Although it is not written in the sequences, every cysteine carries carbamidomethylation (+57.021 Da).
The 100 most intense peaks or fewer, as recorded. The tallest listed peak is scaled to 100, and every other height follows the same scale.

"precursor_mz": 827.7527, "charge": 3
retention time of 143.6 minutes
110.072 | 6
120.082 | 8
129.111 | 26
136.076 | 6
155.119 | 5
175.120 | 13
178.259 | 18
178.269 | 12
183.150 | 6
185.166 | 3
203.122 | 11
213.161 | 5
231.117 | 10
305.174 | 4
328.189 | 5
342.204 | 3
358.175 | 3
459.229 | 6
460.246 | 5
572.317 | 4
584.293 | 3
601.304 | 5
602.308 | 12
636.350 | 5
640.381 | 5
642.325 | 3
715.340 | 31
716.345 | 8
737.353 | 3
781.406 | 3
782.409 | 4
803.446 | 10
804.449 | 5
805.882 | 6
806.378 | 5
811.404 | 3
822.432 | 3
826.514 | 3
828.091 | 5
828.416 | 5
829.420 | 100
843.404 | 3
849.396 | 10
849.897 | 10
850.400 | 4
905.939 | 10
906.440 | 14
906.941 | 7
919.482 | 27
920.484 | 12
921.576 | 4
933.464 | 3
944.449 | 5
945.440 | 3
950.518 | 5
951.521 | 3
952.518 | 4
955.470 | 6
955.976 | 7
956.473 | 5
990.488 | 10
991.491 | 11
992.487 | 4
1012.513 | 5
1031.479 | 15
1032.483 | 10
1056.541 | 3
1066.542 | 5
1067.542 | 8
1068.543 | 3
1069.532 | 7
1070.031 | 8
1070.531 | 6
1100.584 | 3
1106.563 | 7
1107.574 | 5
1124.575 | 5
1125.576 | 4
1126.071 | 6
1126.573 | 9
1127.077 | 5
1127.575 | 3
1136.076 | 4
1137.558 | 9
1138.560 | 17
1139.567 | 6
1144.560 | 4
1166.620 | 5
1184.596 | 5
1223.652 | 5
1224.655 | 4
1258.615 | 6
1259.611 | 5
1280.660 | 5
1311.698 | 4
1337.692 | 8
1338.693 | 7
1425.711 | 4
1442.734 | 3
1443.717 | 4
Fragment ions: imm. H = 110.072, imm. F = 120.082, y1 = 175.120, a2 = 203.122, b2 = 231.117, DLV internal = 328.189, IDL internal = 342.204, b4 = 459.229, y7^2 = 460.246, b5 = 572.317, y9-17^2 = 584.293, y5 = 636.350, y12^2 = 737.353, y13^2 = 805.882, y13^2+i = 806.378, y6 = 822.432, y14^2 = 849.396, y14^2+i = 849.897, y14^2+2i = 850.400, y15^2 = 905.939, y15^2+i = 906.440, y15^2+2i = 906.941, y7 = 919.482, y7+i = 920.484, y16^2 = 955.470, y16^2+i = 955.976, y16^2+2i = 956.473, y8 = 1056.541, y18^2 = 1069.532, y18^2+i = 1070.031, y18^2+2i = 1070.531, y19^2 = 1126.071, y19^2+i = 1126.573, y19^2+2i = 1127.077, y19^2+3i = 1127.575, y9 = 1184.596, b13 = 1425.711
Peptide: VMIDLVISHSSDQHPWFVQSR (0.99)
Formula: C111H169N31O32S | Theoretical neutral mass: 2480.2271 Da | Error: +3.7 ppm | Matched intensity: 34% | Backbone bonds with an ion: 14 of 20 | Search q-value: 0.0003 | Organism: Rhizobium etli | Residues whose order the peaks leave open: V1-M2, S10-D12, F17-S20

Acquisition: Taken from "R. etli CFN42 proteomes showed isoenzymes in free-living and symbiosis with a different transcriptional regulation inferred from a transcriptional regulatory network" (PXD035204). The sample under study is from Rhizobium etli CFN 42. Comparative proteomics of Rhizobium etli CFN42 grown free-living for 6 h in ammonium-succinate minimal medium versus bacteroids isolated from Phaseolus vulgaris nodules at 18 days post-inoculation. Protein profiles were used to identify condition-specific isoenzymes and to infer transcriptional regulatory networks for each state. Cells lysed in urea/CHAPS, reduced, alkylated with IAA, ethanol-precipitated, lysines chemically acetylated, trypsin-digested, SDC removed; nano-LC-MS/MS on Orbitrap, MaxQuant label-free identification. Sample conditions: strain: CFN42; material: bacteroids from root nodules; setting: symbiosis with Phaseolus vulgaris; time: 18 days post-inoculation. The digestion used trypsin. Recorded with HCD fragmentation (instrument: LTQ).